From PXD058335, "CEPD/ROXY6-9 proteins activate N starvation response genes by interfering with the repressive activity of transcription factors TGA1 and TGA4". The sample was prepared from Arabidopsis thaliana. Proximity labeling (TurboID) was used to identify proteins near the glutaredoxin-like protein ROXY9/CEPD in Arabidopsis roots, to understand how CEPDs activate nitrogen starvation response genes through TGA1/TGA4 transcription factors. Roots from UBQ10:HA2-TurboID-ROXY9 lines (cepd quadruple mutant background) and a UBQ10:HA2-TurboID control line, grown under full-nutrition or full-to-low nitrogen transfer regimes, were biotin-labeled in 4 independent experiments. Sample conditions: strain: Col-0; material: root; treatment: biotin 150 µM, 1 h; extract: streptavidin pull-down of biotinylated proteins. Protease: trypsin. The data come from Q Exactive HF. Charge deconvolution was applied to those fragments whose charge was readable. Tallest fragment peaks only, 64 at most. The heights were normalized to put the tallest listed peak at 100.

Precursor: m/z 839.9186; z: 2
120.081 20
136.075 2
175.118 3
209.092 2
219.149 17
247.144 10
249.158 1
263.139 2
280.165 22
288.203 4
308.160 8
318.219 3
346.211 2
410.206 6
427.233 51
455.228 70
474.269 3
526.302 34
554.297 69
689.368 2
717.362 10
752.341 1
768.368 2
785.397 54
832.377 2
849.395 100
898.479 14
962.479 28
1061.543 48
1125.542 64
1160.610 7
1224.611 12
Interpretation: [Gln->pyro-Glu]-QPVFVYIPMM[Oxidation]GELR [favoured]; or [Gln->pyro-Glu]-QPVFVYIPM[Oxidation]MGELR [outside chance]
Precursor neutral mass: 1677.823 Da
Marked peaks (first sequence): F immonium = 120.081; Y immonium = 136.075; y1 = 175.118; b2 = 209.092; internal VF-28 = 219.149; internal VF = 247.144; internal VY = 263.139; a3 = 280.165; y2 = 288.203; b3 = 308.160; internal VFV = 346.211; internal FVY = 410.206; a4 = 427.233; b4 = 455.228; y4 = 474.269; a5 = 526.302; b5 = 554.297; a6 = 689.368; b6 = 717.362; y6 = 752.341; y7-64 = 785.397; y7 = 849.395; y8-64 = 898.479; y8 = 962.479; y9-64 = 1061.543; y9 = 1125.542; y10-64 = 1160.610; y10 = 1224.611